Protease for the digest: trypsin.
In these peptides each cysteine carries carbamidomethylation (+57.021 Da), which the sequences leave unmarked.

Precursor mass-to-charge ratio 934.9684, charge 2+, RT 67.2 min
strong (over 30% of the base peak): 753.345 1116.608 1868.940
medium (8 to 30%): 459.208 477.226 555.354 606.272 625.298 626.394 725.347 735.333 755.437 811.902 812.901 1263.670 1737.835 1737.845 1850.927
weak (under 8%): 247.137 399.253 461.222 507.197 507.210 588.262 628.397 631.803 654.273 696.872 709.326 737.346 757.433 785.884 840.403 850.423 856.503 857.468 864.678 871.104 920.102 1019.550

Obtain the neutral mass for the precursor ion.
In daltons, 1867.922, from (m/z − 1.00728) × 2.

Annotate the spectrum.
399.253 (y4) | 555.354 (y5) | 626.394 (y6) | 755.437 (y7) | 856.503 (y8) | 1019.550 (y9) | 1116.608 (y10) | 1263.670 (y11) | 696.872 (y12++) | 811.902 (y14++) | 477.226 (b4) | 606.272 (b5) | 753.345 (b6) | 1737.845 (b15) | 588.262 (b5-H2O) | 735.333 (b6-H2O) | 725.347 (a6) | 1868.940 (prec) | 507.210 (internal FTEE)

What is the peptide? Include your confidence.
{"VFTEEFPYTEARPAVI": "99%"}

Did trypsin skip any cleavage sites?
No, none.